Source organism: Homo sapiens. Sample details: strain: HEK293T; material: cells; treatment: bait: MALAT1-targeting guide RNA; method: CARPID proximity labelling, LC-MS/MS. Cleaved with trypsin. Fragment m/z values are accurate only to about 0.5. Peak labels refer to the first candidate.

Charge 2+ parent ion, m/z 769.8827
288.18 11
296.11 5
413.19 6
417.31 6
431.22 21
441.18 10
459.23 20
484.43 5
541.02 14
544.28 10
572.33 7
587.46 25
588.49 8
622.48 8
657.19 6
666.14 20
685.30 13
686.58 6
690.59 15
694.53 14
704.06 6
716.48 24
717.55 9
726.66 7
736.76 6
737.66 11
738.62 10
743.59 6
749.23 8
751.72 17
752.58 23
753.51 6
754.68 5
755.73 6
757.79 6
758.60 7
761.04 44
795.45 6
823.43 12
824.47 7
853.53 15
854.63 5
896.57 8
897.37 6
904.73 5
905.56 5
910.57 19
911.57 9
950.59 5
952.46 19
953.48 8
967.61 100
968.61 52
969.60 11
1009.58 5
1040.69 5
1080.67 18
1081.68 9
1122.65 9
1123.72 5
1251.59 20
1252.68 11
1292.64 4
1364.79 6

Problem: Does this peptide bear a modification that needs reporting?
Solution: Yes, the peptide bears cyclisation to pyroglutamate on the N-terminus.

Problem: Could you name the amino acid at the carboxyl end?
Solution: Residue: arginine (R).

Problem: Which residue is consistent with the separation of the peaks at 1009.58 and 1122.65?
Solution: Spacing 113.07 -> leucine or isoleucine (L/I), residue mass 113.08.

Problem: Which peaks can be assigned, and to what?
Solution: 288.18 y2 +LR, 417.31 y3 +E, 587.46 y5 +GL, 716.48 y6 +E, 853.53 y7 +H, 910.57 y8 +G, 967.61 y9 +G, 484.43 y9²⁺, 1080.67 y10 +I, 541.02 y10²⁺, 622.48 y11²⁺ +Y, 666.14 y12²⁺ +S, 296.11 b3 +(-17.03)-QPS, 459.23 b4 +Y, 572.33 b5 +I, 686.58 b7 +GG, 823.43 b8 +H, 952.46 b9 +E, 1009.58 b10 +G, 1122.65 b11 +L, 1251.59 b12 +E, 1364.79 b13 +L, 950.59 y9-NH3, 441.18 b4-H2O, 431.22 a4, 544.28 a5, 795.45 a8, 761.04 parent-H2O²⁺, 588.49 y5+i, 717.55 y6+i, 824.47 b8+i, 854.63 y7+i, 911.57 y8+i, 953.48 b9+i, 968.61 y9+i, 1081.68 y10+i, 1123.72 b11+i, 1252.68 b12+i

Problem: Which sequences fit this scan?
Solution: (-17.03)-QPSYIGGHEGLELR, very strong, 99%

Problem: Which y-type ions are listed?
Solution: y2, y3, y5, y6, y7, y8, y9, y10, y11 and y12.

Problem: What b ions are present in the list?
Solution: b3, b4, b5, b7, b8, b9, b10, b11, b12 and b13.